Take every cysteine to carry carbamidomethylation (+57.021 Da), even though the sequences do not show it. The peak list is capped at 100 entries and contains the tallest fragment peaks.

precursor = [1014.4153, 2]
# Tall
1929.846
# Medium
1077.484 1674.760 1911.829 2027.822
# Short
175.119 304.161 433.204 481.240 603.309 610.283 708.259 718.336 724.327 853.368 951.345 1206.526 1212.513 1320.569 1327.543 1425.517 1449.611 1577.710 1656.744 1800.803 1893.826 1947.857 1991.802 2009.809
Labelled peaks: y1 at 175.119, y2 at 304.161, y3 at 433.204, y5 at 603.309, y6 at 718.336, y9 at 1077.484, y10 at 1206.526, y11 at 1320.569, y12 at 1449.611, y13 at 1577.710, y14 at 1674.760, b6 at 708.259, b8 at 951.345, b12 at 1425.517, y14-H2O at 1656.744, y16-H3PO4 at 1800.803, b5-H3PO4 at 481.240, b6-H3PO4 at 610.283, b7-H3PO4 at 724.327, b8-H3PO4 at 853.368, b11-H3PO4 at 1212.513, b12-H3PO4 at 1327.543, p at 2027.822
Likeliest peptide: [+42.0106]-SGS[+79.9663]PKENEPFDDAVEER (70%); alternatively [+42.0106]-S[+79.9663]GSPKENEPFDDAVEER (25%)
The doubt is over which residue is modified.
Taxon: Exaiptasia diaphana
Measured neutral mass: 2026.816 Da

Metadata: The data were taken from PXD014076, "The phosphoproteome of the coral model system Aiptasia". Sample: Exaiptasia diaphana. Peptides were generated by digestion with trypsin. Peaks come from MaxQuant's processed lists, in which most multiply charged fragments are given as 1+.